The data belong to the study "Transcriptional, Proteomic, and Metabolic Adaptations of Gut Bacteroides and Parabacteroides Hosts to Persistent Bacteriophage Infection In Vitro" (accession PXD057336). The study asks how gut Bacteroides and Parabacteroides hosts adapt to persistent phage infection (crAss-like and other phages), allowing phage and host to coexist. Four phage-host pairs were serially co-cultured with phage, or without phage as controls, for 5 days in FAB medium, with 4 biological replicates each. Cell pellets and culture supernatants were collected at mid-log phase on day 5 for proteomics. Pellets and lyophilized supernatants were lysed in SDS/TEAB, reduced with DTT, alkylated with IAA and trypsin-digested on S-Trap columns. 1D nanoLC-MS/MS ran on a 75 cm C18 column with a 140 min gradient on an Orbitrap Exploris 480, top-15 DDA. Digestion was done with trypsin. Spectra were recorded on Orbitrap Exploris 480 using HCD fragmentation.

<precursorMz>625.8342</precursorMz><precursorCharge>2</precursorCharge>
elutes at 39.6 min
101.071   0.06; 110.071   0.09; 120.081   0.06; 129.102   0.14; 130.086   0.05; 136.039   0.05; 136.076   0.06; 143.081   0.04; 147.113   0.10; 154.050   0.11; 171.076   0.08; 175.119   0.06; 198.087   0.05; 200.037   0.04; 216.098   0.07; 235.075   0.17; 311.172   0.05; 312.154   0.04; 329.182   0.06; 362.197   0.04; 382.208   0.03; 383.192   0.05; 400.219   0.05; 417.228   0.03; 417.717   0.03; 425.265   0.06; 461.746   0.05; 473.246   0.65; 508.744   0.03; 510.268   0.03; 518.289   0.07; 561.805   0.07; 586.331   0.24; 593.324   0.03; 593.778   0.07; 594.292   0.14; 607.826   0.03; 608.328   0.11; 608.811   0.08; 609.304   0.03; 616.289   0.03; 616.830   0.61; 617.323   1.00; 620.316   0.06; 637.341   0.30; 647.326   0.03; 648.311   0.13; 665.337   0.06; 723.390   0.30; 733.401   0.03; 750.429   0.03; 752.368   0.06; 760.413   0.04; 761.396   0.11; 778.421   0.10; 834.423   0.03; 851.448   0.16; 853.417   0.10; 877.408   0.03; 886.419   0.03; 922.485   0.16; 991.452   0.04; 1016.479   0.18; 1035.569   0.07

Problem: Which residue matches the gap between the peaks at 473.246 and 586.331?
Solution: The step is 113.085; leucine or isoleucine (L/I) has residue mass 113.084 and matches it.

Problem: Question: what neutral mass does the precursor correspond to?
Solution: 1249.654 Da, calculated as (m/z − 1.00728) × 2.

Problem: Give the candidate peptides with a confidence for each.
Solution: QSLAQHLPSGGR (confidence 99%)

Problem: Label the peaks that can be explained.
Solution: a1 101.071 | immonium H 110.071 | y1 175.119 | b2-H2O 198.087 | b2 216.098 | b3-H2O 311.172 | b3-NH3 312.154 | b3 329.182 | y7^2+ 362.197 | b4-H2O 382.208 | b4-NH3 383.192 | b4 400.219 | y8-NH3^2+ 417.717 | y9^2+ 461.746 | y5 473.246 | b10^2+ 510.268 | y10^2+ 518.289 | y11^2+ 561.805 | y6 586.331 | parent-H2O^2+ 616.830 | parent-NH3^2+ 617.323 | b6-H2O 647.326 | b6-NH3 648.311 | b6 665.337 | y7 723.390 | a7 750.429 | b7-H2O 760.413 | b7-NH3 761.396 | b7 778.421 | y8-NH3 834.423 | y8 851.448 | y9 922.485 | y10 1035.569
Likely co-fragmented peptide: SM[Oxidation]YTDPDHLR (2+, m/z 625.78): b2 235.075 | y3 425.265 | y5 637.341 | y6 752.368 | y7 853.417 | y8 1016.479